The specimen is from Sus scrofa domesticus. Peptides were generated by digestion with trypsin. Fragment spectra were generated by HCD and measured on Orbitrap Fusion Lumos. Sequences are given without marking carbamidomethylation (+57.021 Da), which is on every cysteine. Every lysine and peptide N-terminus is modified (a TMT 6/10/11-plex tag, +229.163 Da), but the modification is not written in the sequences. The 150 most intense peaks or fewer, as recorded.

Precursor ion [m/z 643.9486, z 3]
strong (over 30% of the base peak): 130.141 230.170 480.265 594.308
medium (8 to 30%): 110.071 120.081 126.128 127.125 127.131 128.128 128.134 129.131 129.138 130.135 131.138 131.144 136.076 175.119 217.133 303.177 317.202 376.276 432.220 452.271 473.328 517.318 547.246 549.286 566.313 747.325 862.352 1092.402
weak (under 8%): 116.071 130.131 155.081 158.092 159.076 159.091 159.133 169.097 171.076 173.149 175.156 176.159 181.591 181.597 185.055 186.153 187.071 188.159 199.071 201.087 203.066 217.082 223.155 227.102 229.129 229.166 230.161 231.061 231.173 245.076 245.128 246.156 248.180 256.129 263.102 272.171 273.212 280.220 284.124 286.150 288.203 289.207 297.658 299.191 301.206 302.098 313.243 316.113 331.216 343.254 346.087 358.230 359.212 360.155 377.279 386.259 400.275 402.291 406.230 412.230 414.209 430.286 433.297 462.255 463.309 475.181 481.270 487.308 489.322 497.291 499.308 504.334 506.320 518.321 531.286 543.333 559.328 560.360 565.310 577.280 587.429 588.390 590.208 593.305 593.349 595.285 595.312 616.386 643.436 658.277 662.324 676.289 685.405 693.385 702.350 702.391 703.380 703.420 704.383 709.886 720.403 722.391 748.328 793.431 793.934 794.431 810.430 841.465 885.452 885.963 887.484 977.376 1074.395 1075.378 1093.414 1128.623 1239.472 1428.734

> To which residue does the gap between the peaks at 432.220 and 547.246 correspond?
They sit 115.026 apart, and that matches aspartate (D) (residue mass 115.027).

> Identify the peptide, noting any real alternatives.
SYNPFDDDAEDEGAR - very high

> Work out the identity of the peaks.
F immonium (120.081), reporter ion (126.128), reporter ion (127.125), reporter ion (127.131), reporter ion (128.128), reporter ion (128.134), reporter ion (129.131), reporter ion (129.138), reporter ion (130.131), reporter ion (130.135), reporter ion (130.141), reporter ion (131.138), reporter ion (131.144), Y immonium (136.076), y1-NH3 (158.092), int DA-CO (159.076), y1 (175.119), int DA (187.071), int AE (201.087), int DD-CO (203.066), int ED-CO (217.082), int PF-CO (217.133), y2-NH3 (229.129), intact tag (230.170), int DD (231.061), intact tag M+1 (231.173), int ED (245.076), int PF (245.128), y2 (246.156), int FD (263.102), y3-NH3 (286.150), a1 (289.207), int DDA (302.098), y3 (303.177), int DAE (316.113), b1 (317.202), int DDD (346.087), int PFD (360.155), y4-H2O (414.209), y4 (432.220), a2 (452.271), b2-H2O (462.255), int PFDD (475.181), b2 (480.265), b2 M+1 (481.270), y5 (547.246), a3 (566.313), b3-NH3 (577.280), int PFDDD (590.208), b3 (594.308), b3 M+1 (595.312), y6-H2O (658.277), y6 (676.289), y7 (747.325), y7 M+1 (748.328), y8 (862.352), y9 (977.376), y10-H2O (1074.395), y10-NH3 (1075.378), y10 (1092.402), y10 M+1 (1093.414), y11 (1239.472)

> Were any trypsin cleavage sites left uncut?
Missed cleavages: none.

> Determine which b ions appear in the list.
b1, b2 and b3.